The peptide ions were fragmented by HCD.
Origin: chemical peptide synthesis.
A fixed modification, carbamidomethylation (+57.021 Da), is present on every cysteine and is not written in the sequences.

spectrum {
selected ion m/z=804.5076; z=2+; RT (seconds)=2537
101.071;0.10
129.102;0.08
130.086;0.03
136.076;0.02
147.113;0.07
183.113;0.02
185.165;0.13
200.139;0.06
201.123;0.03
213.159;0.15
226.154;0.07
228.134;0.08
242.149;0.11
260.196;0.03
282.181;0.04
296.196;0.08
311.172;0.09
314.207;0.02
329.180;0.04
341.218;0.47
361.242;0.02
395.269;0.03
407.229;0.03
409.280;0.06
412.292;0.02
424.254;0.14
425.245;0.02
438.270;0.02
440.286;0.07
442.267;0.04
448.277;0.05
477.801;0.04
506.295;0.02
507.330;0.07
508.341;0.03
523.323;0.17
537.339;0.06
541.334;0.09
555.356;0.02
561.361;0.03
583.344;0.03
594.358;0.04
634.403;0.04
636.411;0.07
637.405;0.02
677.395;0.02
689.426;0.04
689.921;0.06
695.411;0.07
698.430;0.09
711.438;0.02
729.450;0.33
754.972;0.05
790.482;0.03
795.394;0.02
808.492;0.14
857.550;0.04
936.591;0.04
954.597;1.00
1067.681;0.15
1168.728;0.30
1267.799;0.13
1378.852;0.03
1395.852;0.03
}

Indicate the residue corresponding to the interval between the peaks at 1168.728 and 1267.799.
The residue mass of valine (V) is 99.068, which matches the gap of 99.071.

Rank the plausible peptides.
{"VLQVTIPKPALSTLK": "99%"}

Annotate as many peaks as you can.
147.113 -> y(1) | 260.196 -> y(2) | 361.242 -> y(3) | 448.277 -> y(4) | 561.361 -> y(5) | 729.450 -> y(7) | 857.550 -> y(8) | 954.597 -> y(9) | 477.801 -> y(9)++ | 1067.681 -> y(10) | 1168.728 -> y(11) | 1267.799 -> y(12) | 634.403 -> y(12)++ | 1395.852 -> y(13) | 698.430 -> y(13)++ | 754.972 -> y(14)++ | 213.159 -> b(2) | 341.218 -> b(3) | 440.286 -> b(4) | 541.334 -> b(5) | 129.102 -> y(1)-H2O | 130.086 -> y(1)-NH3 | 711.438 -> y(7)-H2O | 936.591 -> y(9)-H2O | 689.426 -> y(13)-H2O++ | 689.921 -> y(13)-NH3++ | 523.323 -> b(5)-H2O | 636.411 -> b(6)-H2O | 185.165 -> a(2) | 412.292 -> a(4) | 183.113 -> internal VT-H2O | 200.139 -> internal QV-CO | 201.123 -> internal VT | 226.154 -> internal PK | 228.134 -> internal QV | 242.149 -> internal LQ | 282.181 -> internal PAL | 296.196 -> internal VTI-H2O | 311.172 -> internal QVT-H2O | 314.207 -> internal VTI | 329.180 -> internal QVT | 442.267 -> internal LQVT | 507.330 -> internal PKPAL | 583.344 -> internal PALSTL | 594.358 -> internal PKPALS | 101.071 -> imm Q

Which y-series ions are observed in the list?
y1, y2, y3, y4, y5, y7, y8, y9, y10, y11, y12, y13 and y14.